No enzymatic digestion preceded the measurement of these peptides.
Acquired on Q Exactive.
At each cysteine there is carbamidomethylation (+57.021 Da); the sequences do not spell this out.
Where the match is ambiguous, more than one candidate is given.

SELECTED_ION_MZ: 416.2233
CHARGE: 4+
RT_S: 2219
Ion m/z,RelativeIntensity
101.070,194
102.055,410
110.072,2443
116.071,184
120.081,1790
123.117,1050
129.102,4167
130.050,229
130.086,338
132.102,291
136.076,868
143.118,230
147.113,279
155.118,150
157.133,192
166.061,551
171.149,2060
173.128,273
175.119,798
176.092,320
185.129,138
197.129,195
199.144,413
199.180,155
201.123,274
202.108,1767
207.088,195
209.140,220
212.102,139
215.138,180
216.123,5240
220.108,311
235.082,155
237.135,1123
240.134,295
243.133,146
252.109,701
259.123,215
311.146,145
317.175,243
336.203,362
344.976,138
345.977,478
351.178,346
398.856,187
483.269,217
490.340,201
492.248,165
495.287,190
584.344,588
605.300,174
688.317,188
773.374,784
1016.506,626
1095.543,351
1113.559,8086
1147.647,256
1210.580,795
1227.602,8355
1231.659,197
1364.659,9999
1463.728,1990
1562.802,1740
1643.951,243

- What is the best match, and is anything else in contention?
  VVVHNPSRPWWER (0.99)

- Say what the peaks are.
  102.055 [imm(E)], 110.072 [imm(H)], 171.149 [a2], 175.119 [y1], 199.144 [b2], 209.140 [internal VH-CO], 212.102 [internal NP], 237.135 [internal VH], 252.109 [internal HN], 336.203 [internal VVH], 351.178 [internal VHN], 605.300 [y9-H2O++], 773.374 [y5], 1016.506 [y7], 1095.543 [y8-H2O], 1113.559 [y8], 1210.580 [y9-NH3], 1227.602 [y9], 1364.659 [y10], 1463.728 [y11], 1562.802 [y12]

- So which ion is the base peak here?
  m/z 1364.659 corresponds to y10, i.e. the last 10 residues (HNPSRPWWER), charge 1+.